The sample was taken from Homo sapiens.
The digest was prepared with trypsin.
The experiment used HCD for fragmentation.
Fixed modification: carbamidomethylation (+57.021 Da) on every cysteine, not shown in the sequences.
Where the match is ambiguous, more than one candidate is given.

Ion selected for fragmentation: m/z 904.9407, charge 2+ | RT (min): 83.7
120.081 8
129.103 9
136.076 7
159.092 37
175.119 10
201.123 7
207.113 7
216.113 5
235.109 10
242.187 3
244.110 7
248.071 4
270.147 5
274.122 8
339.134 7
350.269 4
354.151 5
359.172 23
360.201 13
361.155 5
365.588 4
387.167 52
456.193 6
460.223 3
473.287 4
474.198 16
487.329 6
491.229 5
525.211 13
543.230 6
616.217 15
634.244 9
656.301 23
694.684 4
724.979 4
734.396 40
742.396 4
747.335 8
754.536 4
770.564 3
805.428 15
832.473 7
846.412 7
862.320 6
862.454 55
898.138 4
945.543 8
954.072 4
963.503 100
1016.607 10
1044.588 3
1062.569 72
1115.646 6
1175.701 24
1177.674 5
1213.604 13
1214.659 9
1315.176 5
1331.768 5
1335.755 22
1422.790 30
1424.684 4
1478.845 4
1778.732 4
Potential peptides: {"[Acetyl]-TGWSCLVTGAGGFLGQR": "secure"}
Modifications: acetylation on the N-terminus; Calculated monoisotopic mass: 1807.8676 Da; Bond coverage: 10 of 16; Source protein: 3 beta-hydroxysteroid dehydrogenase/Delta 5-->4-isomerase type 1 (HSD3B1, P14060); Position in protein: 2-18; Taxon: Homo sapiens; Measured neutral mass: 1807.867 Da
Peak annotations: 175.119 is y1, 360.201 is y3, 473.287 is y4, 734.396 is y7, 805.428 is y8, 862.454 is y9, 963.503 is y10, 1062.569 is y11, 387.167 is b3, 474.198 is b4, 456.193 is b4-H2O, 616.217 is b5-H2O, 359.172 is a3, 201.123 is internal VT, 216.113 is internal GW-CO, 244.110 is internal GW, 248.071 is internal SC, 274.122 is internal CL, 361.155 is internal SCL, 460.223 is internal SCLV, 120.081 is Imm-F, 159.092 is Imm-W